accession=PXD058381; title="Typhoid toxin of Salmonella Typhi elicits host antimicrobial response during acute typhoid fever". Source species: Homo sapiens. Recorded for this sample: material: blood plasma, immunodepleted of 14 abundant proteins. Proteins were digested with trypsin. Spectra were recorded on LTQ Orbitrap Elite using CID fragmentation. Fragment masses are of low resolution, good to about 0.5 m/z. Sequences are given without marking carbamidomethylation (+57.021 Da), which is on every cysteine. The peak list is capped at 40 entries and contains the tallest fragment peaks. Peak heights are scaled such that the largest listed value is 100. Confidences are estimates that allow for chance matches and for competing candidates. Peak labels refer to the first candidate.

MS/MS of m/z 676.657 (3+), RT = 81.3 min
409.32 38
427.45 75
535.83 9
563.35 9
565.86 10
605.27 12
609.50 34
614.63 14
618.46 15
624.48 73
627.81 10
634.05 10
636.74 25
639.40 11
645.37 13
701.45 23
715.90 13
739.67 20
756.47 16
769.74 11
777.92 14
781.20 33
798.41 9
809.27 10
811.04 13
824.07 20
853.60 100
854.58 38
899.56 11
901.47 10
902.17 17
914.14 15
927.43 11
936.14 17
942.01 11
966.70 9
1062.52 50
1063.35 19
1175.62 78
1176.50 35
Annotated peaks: {"409.32": "y3 +PHR", "609.50": "y5 +SL", "756.47": "y6 +F", "853.60": "y7 +P", "427.45": "y7^2", "966.70": "y8 +L", "634.05": "y10^2 +HY", "936.14": "y15^2", "624.48": "y15^3", "899.56": "b7", "1062.52": "b8 +Y", "1175.62": "b9 +L", "636.74": "b10^2 +P", "701.45": "b11-H2O^2", "854.58": "y7 iso1", "1063.35": "b8 iso1", "1176.50": "b9 iso1"}
Top candidate: [+27.9949]-EPQDTYHYLPFSLPHR
Probability: 0.90
Other candidates: n/a
Modifications: formylation on the N-terminus
Elemental formula: C94H130N24O27
Monoisotopic mass: 2026.9537 Da
Explained intensity: 68%
Species: Homo sapiens
Stretches of unproven order: P2-Y6, S12-L13, P14-R16